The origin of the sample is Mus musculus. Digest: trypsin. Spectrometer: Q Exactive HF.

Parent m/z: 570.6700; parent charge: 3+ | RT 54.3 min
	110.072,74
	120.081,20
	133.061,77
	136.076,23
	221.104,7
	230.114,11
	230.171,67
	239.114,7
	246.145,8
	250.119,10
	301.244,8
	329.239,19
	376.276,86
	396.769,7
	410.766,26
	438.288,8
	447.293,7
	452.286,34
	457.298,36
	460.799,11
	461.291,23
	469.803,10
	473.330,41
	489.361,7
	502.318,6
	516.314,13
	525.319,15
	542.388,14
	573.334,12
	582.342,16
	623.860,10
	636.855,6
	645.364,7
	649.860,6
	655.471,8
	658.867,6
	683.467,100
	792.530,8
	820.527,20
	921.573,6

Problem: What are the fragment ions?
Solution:
133.061: y1 +N
246.145: y2 +I
329.239: b1 +[TMT6plex]-V
457.298: b2 +Q
683.467: b4 +LL
820.527: b5 +H
410.766: b5^2
921.573: b6 +T
461.291: b6^2
525.319: b7^2 +Q
582.342: b8^2 +N
452.286: b6-H2O^2
516.314: b7-H2O^2
573.334: b8-H2O^2
623.860: b9-H2O^2
301.244: a1
542.388: a3
655.471: a4
792.530: a5
221.104: internal HT-H2O
230.114: internal TQ
239.114: internal HT
110.072: Imm-H
230.171: whole tag

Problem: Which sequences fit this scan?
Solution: [TMT6plex]-VQLLHTQNTSLIN (confidence 0.90)

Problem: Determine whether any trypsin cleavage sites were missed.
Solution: Count: 0.

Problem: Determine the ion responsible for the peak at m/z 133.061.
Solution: The m/z 133.061 peak is y1, meaning the last residue (N), charge 1+.

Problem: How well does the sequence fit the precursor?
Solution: Calc. m/z 570.6631, error +12.1 ppm.

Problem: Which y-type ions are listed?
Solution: y1 and y2.